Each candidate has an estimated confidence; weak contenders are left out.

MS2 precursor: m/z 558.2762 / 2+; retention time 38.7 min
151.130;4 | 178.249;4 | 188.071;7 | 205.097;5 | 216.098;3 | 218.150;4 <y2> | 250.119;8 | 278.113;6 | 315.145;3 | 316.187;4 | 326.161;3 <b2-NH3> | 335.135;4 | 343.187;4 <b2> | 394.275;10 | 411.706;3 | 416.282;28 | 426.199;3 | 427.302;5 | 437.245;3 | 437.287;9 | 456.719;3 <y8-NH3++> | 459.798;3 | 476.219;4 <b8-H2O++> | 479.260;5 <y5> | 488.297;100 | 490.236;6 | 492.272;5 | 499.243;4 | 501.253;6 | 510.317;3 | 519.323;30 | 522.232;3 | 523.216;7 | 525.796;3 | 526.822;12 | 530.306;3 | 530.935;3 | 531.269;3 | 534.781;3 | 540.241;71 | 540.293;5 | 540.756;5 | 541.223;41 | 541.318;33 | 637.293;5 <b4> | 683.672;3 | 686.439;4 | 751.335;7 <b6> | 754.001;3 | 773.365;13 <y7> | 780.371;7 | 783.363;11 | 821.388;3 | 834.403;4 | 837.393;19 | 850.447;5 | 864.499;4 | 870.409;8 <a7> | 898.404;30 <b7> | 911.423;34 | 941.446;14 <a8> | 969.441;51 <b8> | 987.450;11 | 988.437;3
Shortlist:
- WRYMGGFAK - 0.99
Mods: none
Elemental formula: C53H74N14O11S
Backbone bonds with an ion: 5 of 8
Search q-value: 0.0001
Source protein: NADH dehydrogenase [ubiquinone] 1 beta subcomplex subunit 3 (NDUFB3, O43676)
Position in protein: 51-59
Organism: Homo sapiens

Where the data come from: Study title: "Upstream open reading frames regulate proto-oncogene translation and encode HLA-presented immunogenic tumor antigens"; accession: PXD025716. The sample was obtained from Homo sapiens. The sample: material: CD34-enriched hematopoietic progenitor cells from mobilized blood; clinical group: benign (no hematological malignancy); extract: HLA class I peptides (W6/32 immunoaffinity); method: nano-LC-MS/MS, Orbitrap Fusion Lumos, CID, positive. These are peptides measured without any protease digest. The peptide ions were fragmented by CID.